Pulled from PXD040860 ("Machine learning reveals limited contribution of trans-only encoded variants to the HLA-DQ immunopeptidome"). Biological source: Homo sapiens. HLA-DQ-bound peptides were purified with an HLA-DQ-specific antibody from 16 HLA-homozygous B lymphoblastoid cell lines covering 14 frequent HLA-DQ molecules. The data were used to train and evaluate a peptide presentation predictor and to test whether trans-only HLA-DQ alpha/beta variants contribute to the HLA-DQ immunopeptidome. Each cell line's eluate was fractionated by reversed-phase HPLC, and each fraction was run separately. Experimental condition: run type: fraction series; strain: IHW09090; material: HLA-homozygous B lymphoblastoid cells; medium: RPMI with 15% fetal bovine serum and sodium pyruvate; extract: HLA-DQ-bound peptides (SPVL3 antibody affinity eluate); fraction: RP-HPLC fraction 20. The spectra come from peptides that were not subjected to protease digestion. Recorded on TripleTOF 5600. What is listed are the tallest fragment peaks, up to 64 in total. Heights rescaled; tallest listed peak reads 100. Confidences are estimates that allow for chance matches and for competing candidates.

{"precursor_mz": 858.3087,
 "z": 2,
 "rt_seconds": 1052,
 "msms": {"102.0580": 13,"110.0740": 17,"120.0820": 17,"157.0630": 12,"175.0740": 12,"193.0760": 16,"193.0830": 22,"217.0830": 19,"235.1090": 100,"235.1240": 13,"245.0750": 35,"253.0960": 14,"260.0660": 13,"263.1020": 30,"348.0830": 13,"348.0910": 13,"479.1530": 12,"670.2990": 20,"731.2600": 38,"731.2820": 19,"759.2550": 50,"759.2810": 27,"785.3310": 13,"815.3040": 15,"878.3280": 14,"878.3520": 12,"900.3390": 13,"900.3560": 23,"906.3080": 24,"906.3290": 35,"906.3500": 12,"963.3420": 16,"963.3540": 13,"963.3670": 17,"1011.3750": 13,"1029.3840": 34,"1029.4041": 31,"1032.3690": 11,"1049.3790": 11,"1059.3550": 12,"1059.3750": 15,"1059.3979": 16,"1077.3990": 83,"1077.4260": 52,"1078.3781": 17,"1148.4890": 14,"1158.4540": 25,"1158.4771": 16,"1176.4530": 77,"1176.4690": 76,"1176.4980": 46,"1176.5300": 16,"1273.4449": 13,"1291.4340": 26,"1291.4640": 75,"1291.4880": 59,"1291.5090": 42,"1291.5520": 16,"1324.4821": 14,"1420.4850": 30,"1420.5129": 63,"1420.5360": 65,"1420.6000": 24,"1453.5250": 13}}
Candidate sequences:
1. DFEDDHFGNVDECSS, probability 99%
Calculated monoisotopic mass: 1714.6053 Da
Explained intensity: 41%
Cleavages seen: 10 of 14
Organism: Homo sapiens
Measured neutral mass: 1714.603 Da
Fragment annotation: 193.0830 = y2, 1324.4821 = y12, 1453.5250 = y13, 263.1020 = b2, 759.2550 = b6, 906.3290 = b7, 963.3420 = b8, 1077.3990 = b9, 1176.4530 = b10, 1291.4880 = b11, 1420.5360 = b12, 175.0740 = y2-H2O, 1059.3750 = b9-H2O, 1158.4540 = b10-H2O, 235.1090 = a2, 731.2600 = a6, 878.3280 = a7, 110.0740 = immonium H, 120.0820 = immonium F